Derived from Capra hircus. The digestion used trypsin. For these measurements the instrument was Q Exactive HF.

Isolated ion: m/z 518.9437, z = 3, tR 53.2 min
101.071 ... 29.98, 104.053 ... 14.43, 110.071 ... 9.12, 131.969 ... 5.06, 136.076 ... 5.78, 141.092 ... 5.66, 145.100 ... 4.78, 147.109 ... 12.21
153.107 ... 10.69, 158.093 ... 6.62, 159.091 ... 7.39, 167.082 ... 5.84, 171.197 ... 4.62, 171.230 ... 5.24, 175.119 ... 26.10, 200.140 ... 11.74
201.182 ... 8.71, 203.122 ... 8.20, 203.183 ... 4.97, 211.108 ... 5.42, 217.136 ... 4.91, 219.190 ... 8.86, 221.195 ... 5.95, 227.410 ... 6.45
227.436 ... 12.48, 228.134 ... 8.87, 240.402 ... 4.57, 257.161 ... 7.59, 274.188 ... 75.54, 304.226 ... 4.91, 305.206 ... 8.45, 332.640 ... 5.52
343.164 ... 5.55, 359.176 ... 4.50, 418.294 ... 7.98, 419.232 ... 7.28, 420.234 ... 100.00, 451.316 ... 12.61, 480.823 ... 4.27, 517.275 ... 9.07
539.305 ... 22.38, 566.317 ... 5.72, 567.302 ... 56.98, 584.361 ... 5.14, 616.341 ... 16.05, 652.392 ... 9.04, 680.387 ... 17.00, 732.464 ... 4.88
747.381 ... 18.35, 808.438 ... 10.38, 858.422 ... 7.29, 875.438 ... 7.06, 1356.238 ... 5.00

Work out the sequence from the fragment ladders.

A neutral mass of 1553.809 Da follows from the precursor at m/z 518.9437 with charge 3+.

y series | from C-terminus | start H2O + H+ (19.018):
y1 175.119: +156.101 = R
y2 274.188: +99.069 = V
y4 517.275: +243.087 = maybe D + Q, or E + N, or G + W; order not shown
y5 616.341: +99.066 = V
y6 747.381: +131.040 = M
y7 875.438: +128.057 = Q
Delta mass, final y ion to intact peptide (MH+): 679.38 = a gap that this step does not resolve

b series, read from the N-terminus, beginning at a proton (1.007):
b1 420.234: +419.227 = D with the terminal +304.21
b2 567.302: +147.068 = F
b3 680.387: +113.085 = L/I
b4 808.438: +128.051 = Q

Partial sequence: [+304.2054]-DFLQMV<243.087>VR. Each L may be isoleucine.

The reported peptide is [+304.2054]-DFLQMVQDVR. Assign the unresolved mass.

The gap of 243.087 is QD, calculated 243.086.
Calculated mass 1553.818 Da; observed 1553.809 Da.

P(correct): 99%
Ion assignments: [(101.071, "Imm-Q"), (104.053, "Imm-M"), (158.093, "y1-NH3"), (175.119, "y1"), (200.140, "internal VQ-CO"), (228.134, "internal VQ"), (257.161, "y2-NH3"), (274.188, "y2"), (359.176, "internal QMV"), (420.234, "b1"), (517.275, "y4"), (539.305, "a2"), (567.302, "b2"), (616.341, "y5"), (652.392, "a3"), (680.387, "b3"), (747.381, "y6"), (808.438, "b4"), (858.422, "y7-NH3"), (875.438, "y7")]